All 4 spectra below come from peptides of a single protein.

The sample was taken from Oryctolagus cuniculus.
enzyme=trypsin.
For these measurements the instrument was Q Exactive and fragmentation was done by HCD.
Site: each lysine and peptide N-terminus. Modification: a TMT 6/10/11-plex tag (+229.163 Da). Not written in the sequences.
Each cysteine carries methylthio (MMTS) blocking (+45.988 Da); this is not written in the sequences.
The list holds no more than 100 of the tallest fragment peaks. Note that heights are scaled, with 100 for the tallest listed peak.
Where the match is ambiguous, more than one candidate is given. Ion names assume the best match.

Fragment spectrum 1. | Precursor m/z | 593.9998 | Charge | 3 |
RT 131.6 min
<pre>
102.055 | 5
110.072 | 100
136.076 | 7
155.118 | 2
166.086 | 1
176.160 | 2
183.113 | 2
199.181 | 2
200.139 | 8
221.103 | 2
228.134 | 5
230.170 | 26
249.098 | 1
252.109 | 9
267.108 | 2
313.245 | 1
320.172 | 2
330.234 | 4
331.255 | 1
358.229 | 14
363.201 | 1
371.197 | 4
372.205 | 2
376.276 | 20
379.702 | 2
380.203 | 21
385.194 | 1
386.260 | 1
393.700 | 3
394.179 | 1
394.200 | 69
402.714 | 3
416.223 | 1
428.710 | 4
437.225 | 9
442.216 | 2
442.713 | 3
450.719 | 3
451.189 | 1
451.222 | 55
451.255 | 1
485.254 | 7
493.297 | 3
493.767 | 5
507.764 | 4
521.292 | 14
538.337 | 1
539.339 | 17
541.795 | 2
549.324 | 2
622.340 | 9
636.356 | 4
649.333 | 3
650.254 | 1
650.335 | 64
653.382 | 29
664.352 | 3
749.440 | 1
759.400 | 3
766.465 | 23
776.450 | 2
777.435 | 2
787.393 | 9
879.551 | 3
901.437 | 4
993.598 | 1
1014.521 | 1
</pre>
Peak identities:
* 376.276 = y1
* 539.339 = y2
* 653.382 = y3
* 766.465 = y4
* 879.551 = y5
* 993.598 = y6
* 358.229 = b1
* 521.292 = b2
* 650.335 = b3
* 787.393 = b4
* 394.200 = b4 2+
* 901.437 = b5
* 451.222 = b5 2+
* 1014.521 = b6
* 507.764 = b6 2+
* 636.356 = y3-NH3
* 749.440 = y4-NH3
* 385.194 = b4-H2O 2+
* 442.216 = b5-H2O 2+
* 442.713 = b5-NH3 2+
* 330.234 = a1
* 493.297 = a2
* 622.340 = a3
* 759.400 = a4
* 200.139 = internal NI-CO
* 228.134 = internal NI
* 249.098 = internal EH-H2O
* 252.109 = internal HN
* 267.108 = internal EH
* 102.055 = imm. E
* 110.072 = imm. H
* 136.076 = imm. Y
* 230.170 = cleaved tag
Top candidate: QYEHNIINYK [very high]

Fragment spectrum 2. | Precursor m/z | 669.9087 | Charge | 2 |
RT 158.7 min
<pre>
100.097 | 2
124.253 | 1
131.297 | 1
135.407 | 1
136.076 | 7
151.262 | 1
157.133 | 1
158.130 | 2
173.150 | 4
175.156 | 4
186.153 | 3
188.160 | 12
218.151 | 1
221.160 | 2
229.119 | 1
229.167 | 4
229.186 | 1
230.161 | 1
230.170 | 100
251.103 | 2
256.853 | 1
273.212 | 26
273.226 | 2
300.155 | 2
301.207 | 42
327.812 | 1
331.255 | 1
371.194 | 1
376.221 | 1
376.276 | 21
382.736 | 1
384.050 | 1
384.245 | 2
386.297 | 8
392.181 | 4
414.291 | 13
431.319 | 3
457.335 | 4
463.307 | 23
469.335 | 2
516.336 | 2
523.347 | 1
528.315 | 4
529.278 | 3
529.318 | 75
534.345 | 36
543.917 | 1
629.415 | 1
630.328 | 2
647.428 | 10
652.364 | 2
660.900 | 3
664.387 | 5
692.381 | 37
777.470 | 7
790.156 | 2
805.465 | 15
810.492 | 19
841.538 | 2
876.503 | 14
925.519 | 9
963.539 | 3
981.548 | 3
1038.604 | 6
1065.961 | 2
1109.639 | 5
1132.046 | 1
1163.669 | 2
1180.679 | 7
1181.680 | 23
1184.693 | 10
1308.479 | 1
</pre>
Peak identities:
* 376.276 = y1
* 463.307 = y2
* 534.345 = y3
* 647.428 = y4
* 810.492 = y5
* 925.519 = y6
* 1038.604 = y7
* 301.207 = b1
* 414.291 = b2
* 529.318 = b3
* 692.381 = b4
* 805.465 = b5
* 876.503 = b6
* 963.539 = b7
* 516.336 = y3-H2O
* 629.415 = y4-H2O
* 273.212 = a1
* 386.297 = a2
* 664.387 = a4
* 777.470 = a5
* 660.900 = p-H2O 2+
* 229.119 = internal LD
* 392.181 = internal LDY
* 136.076 = imm. Y
* 230.170 = cleaved tag
Top candidate: ALDYIASK [very high]

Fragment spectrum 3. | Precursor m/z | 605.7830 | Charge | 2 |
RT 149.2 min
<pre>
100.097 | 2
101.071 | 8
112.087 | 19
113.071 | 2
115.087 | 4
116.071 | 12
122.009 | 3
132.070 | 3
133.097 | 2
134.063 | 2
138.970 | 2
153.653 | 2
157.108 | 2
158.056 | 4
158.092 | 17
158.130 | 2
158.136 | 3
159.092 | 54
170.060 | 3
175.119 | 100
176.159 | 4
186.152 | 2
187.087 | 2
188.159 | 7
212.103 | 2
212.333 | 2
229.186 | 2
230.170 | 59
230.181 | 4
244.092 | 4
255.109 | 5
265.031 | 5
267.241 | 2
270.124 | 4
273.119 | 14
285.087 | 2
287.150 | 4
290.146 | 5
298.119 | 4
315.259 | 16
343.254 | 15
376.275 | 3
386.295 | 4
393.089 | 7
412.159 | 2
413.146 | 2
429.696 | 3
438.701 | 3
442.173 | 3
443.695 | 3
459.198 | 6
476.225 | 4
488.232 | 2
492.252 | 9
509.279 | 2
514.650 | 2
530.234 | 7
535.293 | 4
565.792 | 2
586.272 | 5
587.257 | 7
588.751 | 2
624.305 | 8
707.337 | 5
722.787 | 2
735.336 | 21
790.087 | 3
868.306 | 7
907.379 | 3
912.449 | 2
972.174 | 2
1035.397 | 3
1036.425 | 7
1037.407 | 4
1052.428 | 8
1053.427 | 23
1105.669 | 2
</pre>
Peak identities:
* 175.119 = y1
* 290.146 = y2
* 476.225 = y3
* 868.306 = y6
* 343.254 = b1
* 492.252 = b2
* 735.336 = b4
* 157.108 = y1-H2O
* 158.092 = y1-NH3
* 273.119 = y2-NH3
* 459.198 = y3-NH3
* 586.272 = y4-H2O
* 587.257 = y4-NH3
* 315.259 = a1
* 707.337 = a4
* 244.092 = internal DQ
* 265.031 = internal CD
* 393.089 = internal CDQ
* 101.071 = imm. Q
* 112.087 = imm. R-NH3
* 159.092 = imm. W
* 230.170 = cleaved tag
Top candidate: ICDQWDR [high]

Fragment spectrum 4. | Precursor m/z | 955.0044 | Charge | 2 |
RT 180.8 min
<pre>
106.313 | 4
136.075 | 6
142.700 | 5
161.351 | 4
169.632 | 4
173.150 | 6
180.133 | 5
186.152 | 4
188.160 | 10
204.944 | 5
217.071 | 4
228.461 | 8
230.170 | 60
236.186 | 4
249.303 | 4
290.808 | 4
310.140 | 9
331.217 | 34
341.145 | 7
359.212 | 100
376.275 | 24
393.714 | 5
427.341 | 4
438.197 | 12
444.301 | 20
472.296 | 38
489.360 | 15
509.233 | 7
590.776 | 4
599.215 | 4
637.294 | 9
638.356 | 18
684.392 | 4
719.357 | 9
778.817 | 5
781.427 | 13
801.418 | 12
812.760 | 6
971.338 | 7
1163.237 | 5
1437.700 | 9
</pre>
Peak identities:
* 376.275 = y1
* 489.360 = y2
* 638.356 = y3
* 801.418 = y4
* 1437.700 = y10
* 719.357 = y10 2+
* 359.212 = b1
* 472.296 = b2
* 781.427 = b5
* 331.217 = a1
* 444.301 = a2
* 310.140 = internal PPD
* 341.145 = internal PDQ
* 438.197 = internal PPDQ
* 509.233 = internal PPDQA
* 637.294 = internal PPDQAQ
* 136.075 = imm. Y
* 230.170 = cleaved tag
Top candidate: ELPPDQAQYCIK [very high]

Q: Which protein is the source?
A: F-actin cross-linking protein (ACTN2, G1TEM1).

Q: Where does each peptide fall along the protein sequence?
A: ALDYIASK (103-110), ICDQWDR (485-491), QYEHNIINYK (679-688), ELPPDQAQYCIK (852-863).

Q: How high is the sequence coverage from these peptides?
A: 4% coverage, from 37 of 893 residues.